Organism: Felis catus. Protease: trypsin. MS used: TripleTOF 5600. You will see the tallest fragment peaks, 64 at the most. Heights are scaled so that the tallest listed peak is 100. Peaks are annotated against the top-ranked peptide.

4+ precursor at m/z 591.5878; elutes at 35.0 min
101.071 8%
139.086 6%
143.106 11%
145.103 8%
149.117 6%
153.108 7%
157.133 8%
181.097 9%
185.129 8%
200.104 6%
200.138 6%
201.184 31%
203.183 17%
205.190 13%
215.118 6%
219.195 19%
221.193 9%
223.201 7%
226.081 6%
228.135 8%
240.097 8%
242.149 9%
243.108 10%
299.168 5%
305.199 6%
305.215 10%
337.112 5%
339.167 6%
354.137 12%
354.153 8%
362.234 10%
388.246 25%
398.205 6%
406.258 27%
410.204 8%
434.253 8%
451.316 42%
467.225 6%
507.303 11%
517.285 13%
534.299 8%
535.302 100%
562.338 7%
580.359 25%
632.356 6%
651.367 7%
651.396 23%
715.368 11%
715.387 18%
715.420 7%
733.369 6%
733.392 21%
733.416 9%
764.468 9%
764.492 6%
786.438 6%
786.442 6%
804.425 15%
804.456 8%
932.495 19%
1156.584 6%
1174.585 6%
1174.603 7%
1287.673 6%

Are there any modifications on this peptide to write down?
Yes, it has an iTRAQ 8-plex tag on the N-terminus and an iTRAQ 8-plex tag on K16.

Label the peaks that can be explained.
451.316 is y1 +K(itraq8) | 580.359 is y2 +E | 651.396 is y3 +A | 764.492 is y4 +L | 406.258 is b1 +(itraq8)-T | 535.302 is b2 +E | 632.356 is b3 +P | 733.392 is b4 +T | 932.495 is b6 +AQ | 1174.603 is b8 +QN | 1287.673 is b9 +L | 517.285 is b2-18 | 715.387 is b4-18 | 786.438 is b5-18 | 1156.584 is b8-18 | 507.303 is a2 | 157.133 is internal LA-28 | 185.129 is internal LA | 200.104 is internal AQ | 200.138 is internal NL-28 | 228.135 is internal NL | 242.149 is internal LQ | 243.108 is internal QN | 299.168 is internal NLA | 398.205 is internal PTAQ | 101.071 is imm(Q)

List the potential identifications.
(itraq8)-TEPTAQQNLALQLAEK(itraq8) (99%)

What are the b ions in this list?
b1, b2, b3, b4, b6, b8 and b9.

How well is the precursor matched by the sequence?
That is an error of -4.1 ppm, since the calculated m/z is 591.5902.

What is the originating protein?
Eukaryotic translation initiation factor 3 subunit C (LOC101090225, A0ABI7ZZD1), residues 847 to 862.

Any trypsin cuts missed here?
None were missed.